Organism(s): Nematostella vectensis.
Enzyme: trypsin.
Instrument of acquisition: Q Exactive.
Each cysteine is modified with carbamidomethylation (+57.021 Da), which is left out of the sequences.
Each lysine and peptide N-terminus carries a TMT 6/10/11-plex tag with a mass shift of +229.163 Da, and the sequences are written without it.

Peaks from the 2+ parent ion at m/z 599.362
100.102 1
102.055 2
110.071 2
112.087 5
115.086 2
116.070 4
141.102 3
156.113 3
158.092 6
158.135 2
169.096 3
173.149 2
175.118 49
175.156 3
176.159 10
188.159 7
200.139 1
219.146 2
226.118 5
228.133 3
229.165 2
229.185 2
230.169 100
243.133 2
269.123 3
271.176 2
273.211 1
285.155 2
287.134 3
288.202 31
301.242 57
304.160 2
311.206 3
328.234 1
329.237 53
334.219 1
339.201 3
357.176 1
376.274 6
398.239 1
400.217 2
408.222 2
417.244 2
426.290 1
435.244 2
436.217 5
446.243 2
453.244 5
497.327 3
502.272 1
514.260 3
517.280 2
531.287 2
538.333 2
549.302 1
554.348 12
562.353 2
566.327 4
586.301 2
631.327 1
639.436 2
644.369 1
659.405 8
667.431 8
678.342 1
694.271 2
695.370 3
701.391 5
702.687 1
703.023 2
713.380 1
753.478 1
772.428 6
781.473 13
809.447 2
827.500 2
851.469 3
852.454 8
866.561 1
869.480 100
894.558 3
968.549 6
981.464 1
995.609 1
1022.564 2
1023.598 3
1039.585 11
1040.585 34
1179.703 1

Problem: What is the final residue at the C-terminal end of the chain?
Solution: R, arginine.

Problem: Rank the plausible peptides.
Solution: VPAGLNLER
Confidence: 0.99

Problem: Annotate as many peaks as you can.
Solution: 102.055 [imm. E] | 112.087 [imm. R-NH3] | 141.102 [internal PA-CO] | 158.092 [y1-NH3] | 169.096 [internal PA] | 175.118 [y1] | 200.139 [internal LN-CO] | 226.118 [internal PAG] | 228.133 [internal LN] | 230.169 [tag ion] | 243.133 [internal LE] | 285.155 [internal GLN] | 287.134 [y2-NH3] | 301.242 [a1] | 304.160 [y2] | 329.237 [b1] | 339.201 [internal PAGL] | 357.176 [internal NLE] | 398.239 [internal GLNL] | 400.217 [y3-NH3] | 417.244 [y3] | 426.290 [b2] | 435.244 [y8++] | 453.244 [internal PAGLN] | 497.327 [b3] | 514.260 [y4-NH3] | 531.287 [y4] | 554.348 [b4] | 566.327 [internal PAGLNL] | 639.436 [a5] | 644.369 [y5] | 667.431 [b5] | 701.391 [y6] | 753.478 [a6] | 772.428 [y7] | 781.473 [b6] | 851.469 [y8-H2O] | 852.454 [y8-NH3] | 866.561 [a7] | 869.480 [y8] | 894.558 [b7] | 995.609 [a8] | 1023.598 [b8]

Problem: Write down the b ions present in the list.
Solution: b1, b2, b3, b4, b5, b6, b7 and b8.

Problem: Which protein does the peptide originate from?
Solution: SUEL-type lectin domain-containing protein (NEMVEDRAFT_v1g232015, A7RMJ7), residues 202 to 210.

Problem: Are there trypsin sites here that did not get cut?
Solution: None.

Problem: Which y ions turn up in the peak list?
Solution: y1, y2, y3, y4, y5, y6, y7 and y8.